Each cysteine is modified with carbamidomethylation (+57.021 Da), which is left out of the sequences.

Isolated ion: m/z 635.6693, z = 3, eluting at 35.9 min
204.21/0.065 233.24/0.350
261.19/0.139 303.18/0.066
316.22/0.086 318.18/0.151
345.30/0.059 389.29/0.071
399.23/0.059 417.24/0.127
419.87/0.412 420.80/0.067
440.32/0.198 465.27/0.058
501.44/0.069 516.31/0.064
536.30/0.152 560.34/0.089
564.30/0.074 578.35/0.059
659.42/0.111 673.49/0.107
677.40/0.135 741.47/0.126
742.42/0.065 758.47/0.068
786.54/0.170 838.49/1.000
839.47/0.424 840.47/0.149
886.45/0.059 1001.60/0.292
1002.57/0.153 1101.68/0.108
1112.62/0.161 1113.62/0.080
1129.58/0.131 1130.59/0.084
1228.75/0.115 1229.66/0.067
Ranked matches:
1. IFTTDVVQYPGMIHVGK [99%]
Modifications: none
Chemical formula: C88H137N21O24S
Theoretical neutral mass: 1903.9866 Da
Mass error: -0.3 ppm
Share of listed intensity explained: 78%
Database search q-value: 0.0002
Neutral mass: 1903.986 Da
Stretches of unproven order: I1-F2, T3-D5, G11-I13, G16-K17
Fragment assignments:
| m/z | ion |
|---|---|
| 204.21 | y(2) |
| 233.24 | a(2) |
| 261.19 | b(2) |
| 303.18 | y(3) |
| 419.87 | y(8)^2+ |
| 440.32 | y(4) |
| 501.44 | y(9)^2+ |
| 536.30 | y(5)-NH3 |
| 560.34 | b(5)-H2O |
| 578.35 | b(5) |
| 659.42 | b(6)-H2O |
| 677.40 | b(6) |
| 741.47 | y(7) |
| 742.42 | y(7) iso1 |
| 758.47 | b(7)-H2O |
| 838.49 | y(8) |
| 839.47 | y(8) iso1 |
| 886.45 | b(8)-H2O |
| 1001.60 | y(9) |
| 1002.57 | y(9) iso1 |
| 1112.62 | y(10)-NH3 |
| 1113.62 | y(10)-NH3 iso1 |
| 1129.58 | y(10) |
| 1130.59 | y(10) iso1 |
| 1228.75 | y(11) |
| 1229.66 | y(11) iso1 |

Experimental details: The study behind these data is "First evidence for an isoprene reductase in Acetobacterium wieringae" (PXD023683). Sample details: organism: enrichment culture (Acetobacterium wieringae and Comamonas sp.); material: cells; medium: H2/bicarbonate minimal medium; treatment: isoprene; time: 10 days. Proteins were subjected to digestion with trypsin. For these measurements the instrument was Orbitrap Fusion Lumos and fragmentation was done by HCD. Expect fragment mass errors of up to 0.5 m/z.